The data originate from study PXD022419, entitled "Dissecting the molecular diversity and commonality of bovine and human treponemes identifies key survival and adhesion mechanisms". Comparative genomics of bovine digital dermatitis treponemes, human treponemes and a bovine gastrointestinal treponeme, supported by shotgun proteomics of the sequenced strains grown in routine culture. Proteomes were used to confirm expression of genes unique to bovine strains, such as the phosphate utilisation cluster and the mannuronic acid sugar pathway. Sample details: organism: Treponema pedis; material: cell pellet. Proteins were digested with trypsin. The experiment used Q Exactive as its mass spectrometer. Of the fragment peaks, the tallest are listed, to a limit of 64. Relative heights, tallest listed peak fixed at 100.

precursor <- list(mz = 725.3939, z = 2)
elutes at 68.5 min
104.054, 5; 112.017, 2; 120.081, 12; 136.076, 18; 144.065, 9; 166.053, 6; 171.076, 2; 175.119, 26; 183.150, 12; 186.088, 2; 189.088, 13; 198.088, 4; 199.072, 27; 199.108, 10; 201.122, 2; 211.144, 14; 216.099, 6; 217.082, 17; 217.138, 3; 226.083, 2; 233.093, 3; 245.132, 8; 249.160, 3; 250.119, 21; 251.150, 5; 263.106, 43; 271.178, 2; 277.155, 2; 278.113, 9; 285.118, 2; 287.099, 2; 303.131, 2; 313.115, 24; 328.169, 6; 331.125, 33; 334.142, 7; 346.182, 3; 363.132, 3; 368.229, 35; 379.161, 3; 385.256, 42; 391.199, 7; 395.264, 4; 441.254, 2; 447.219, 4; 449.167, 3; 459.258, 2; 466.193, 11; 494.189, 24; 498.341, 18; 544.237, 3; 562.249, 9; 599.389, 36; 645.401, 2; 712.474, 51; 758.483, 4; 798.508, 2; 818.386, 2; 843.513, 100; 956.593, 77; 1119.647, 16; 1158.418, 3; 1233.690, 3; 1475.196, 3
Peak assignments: 175.119 (y1) | 385.256 (y3) | 498.341 (y4) | 599.389 (y5) | 712.474 (y6) | 843.513 (y7) | 956.593 (y8) | 217.082 (b2) | 331.125 (b3) | 494.189 (b4) | 271.178 (y2-NH3) | 368.229 (y3-NH3) | 199.072 (b2-H2O) | 313.115 (b3-H2O) | 189.088 (a2) | 303.131 (a3) | 466.193 (a4) | 183.150 (int. IP-CO) | 198.088 (int. TN-H2O) | 211.144 (int. IP) | 216.099 (int. TN) | 217.138 (int. LM-CO) | 245.132 (int. LM) | 249.160 (int. YL-CO) | 250.119 (int. NY-CO) | 277.155 (int. YL) | 278.113 (int. NY) | 328.169 (int. MLT-H2O) | 346.182 (int. MLT) | 379.161 (int. TNY) | 391.199 (int. NYL) | 104.054 (imm M) | 136.076 (imm Y)
Putative IDs:
1) DTNYLMLTIPIR (prob. 99%)
Mods: none
Molecular formula: C65H108N16O19S
Precursor error: +2.4 ppm
Intensity explained: 79%
Cleavages seen: 9 of 11
Order taken from the database: D1-T2, P10-I11